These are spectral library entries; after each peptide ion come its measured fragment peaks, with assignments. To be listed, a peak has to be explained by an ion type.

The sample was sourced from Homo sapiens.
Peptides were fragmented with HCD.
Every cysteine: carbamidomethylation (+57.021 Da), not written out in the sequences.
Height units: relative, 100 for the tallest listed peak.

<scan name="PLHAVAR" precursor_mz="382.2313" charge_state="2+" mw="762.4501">
<mz>110.071 143.117 158.092 171.112 175.119 181.108 183.149 193.133 209.103 211.143 223.154 229.129 246.156 251.150 277.163 308.172 328.198 333.705 345.224 348.203 379.207 399.236 416.261 536.297 553.320 666.403</mz>
<intensity>38 1 3 2 18 5 41 3 16 7 1 8 34 8 100 4 1 9 25 5 3 3 83 4 73 13</intensity>
<annotation>"Imm-H" "int AV-CO" "y1-NH3+" "int AV" "y1+" "int HA-CO" "a2+" "b2-H2O+" "int HA" "b2+" "int LH-CO" "y2-NH3+" "y2+" "int LH" "y5++" "int HAV" "y3-NH3+" "y6++" "y3+" "b3+" "int HAVA" "y4-NH3+" "y4+" "y5-NH3+" "y5+" "y6+"</annotation>
</scan>
Estimated confidence: near certain

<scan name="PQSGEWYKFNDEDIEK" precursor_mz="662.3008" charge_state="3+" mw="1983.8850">
<mz>120.081 129.102 130.086 136.076 147.113 159.091 198.123 226.118 258.144 274.103 276.155 292.165 313.150 389.239 460.181 474.143 499.214 504.268 569.274 633.308 650.802 651.303 656.628 668.282 685.292 743.846 744.346 748.335 798.832 799.333 820.357 830.342 831.335 836.874 845.355 848.354 862.378 880.394 880.894 935.415 935.912 944.422 944.925 991.427 1009.447 1137.539 1300.597</mz>
<intensity>18 97 26 28 42 35 33 82 31 12 32 10 18 34 14 8 24 14 17 29 9 9 27 9 22 15 15 20 28 30 8 6 7 13 8 19 49 78 100 10 40 19 28 9 78 30 13</intensity>
<annotation>"Imm-F" "y1-H2O+" "y1-NH3+" "Imm-Y" "y1+" "Imm-W" "a2+" "b2+" "y2-H2O+" "int SGE" "y2+" "int YK" "b3+" "y3+" "int SGEW" "int NDED" "b5+" "y4+" "y9++" "y5+" "y10++" "y10++ iso1" "p-NH3+++" "b11-NH3++" "b6+" "y11++" "y11++ iso1" "y6+" "b13++" "b13++ iso1" "a7+" "b7-H2O+" "b7-NH3+" "y13++" "y7-NH3+" "b7+" "y7+" "y14++" "y14++ iso1" "y15-H2O++" "y15-NH3++" "y15++" "y15++ iso1" "y8-H2O+" "y8+" "y9+" "y10+"</annotation>
</scan>
Estimated confidence: near certain

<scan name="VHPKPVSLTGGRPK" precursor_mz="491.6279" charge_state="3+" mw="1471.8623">
<mz>110.071 129.102 130.086 147.112 169.133 173.128 197.128 201.123 209.140 215.137 226.154 237.134 244.166 271.149 383.238 457.291 506.300 514.311 615.357 618.874 728.437 815.471 994.574 1011.586</mz>
<intensity>58 82 6 16 18 14 5 13 26 3 31 100 3 4 4 3 27 35 44 22 3 18 4 35</intensity>
<annotation>"Imm-H" "y1-H2O+" "y1-NH3+" "y1+" "int PV-CO" "int SL-CO" "int PV" "int SL" "a2+" "int LT" "y2-H2O+" "b2+" "y2+" "int GGR" "y3-NH3+" "y4+" "y10++" "y5+" "y6+" "y12++" "y7+" "y8+" "y10-NH3+" "y10+"</annotation>
</scan>
Estimated confidence: near certain

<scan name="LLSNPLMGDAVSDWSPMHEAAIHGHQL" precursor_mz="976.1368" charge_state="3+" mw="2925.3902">
<mz>110.071 183.149 195.089 199.180 202.082 211.144 227.175 242.150 243.134 260.160 266.124 296.196 297.155 299.135 314.207 315.166 323.145 325.187 342.183 343.160 397.219 410.239 411.221 454.240 508.280 514.231 585.270 591.299 621.360 670.830 704.382 714.345 775.423 807.386 846.463 908.416 957.946 958.454 993.465 1070.486 1079.490 1112.558 1145.005 1250.087 1340.653 1427.690 1613.758 1815.817</mz>
<intensity>17 39 13 100 24 35 56 18 11 11 8 17 11 8 9 12 12 9 9 13 26 11 16 38 29 24 9 58 12 22 16 9 17 15 26 18 9 14 22 8 37 21 22 27 53 24 16 9</intensity>
<annotation>"Imm-H" "int PL-CO" "int HG" "a2+" "int SN" "int PL" "b2+" "y2-H2O+" "y2-NH3+" "y2+" "int HQ" "b3-H2O+" "int LSN-H2O" "int SNP" "b3+" "int LSN" "int GHQ" "int NPL" "int PLM" "int GDAV" "y3+" "b4-H2O+" "b4-NH3+" "y4+" "b5-NH3+" "int PLMGD" "int PLMGDA" "y5+" "b6-NH3+" "y12++" "y6+" "y13++" "y7+" "y14++" "y8+" "y16++" "y17++" "y17++ iso1" "y18++" "y20-H2O++" "y20++" "y10+" "y21++" "y23++" "y12+" "y13+" "y14+" "y16+"</annotation>
</scan>
Estimated confidence: near certain

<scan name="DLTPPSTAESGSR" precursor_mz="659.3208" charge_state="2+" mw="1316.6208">
<mz>171.113 181.098 199.108 201.124 229.119 330.166 406.207 446.213 485.734 494.740 535.251 536.260 545.266 606.287 650.313 707.341 794.366 891.420 988.471 1089.521</mz>
<intensity>2 2 2 12 10 3 3 10 4 100 2 3 4 2 1 3 7 23 29 3</intensity>
<annotation>"int TP-CO" "int TP-H2O" "int TP" "a2+" "b2+" "b3+" "y4+" "y9++" "y10-H2O++" "y10++" "y5+" "y11-H2O++" "y11++" "y6+" "p-H2O++" "y7+" "y8+" "y9+" "y10+" "y11+"</annotation>
</scan>
Estimated confidence: near certain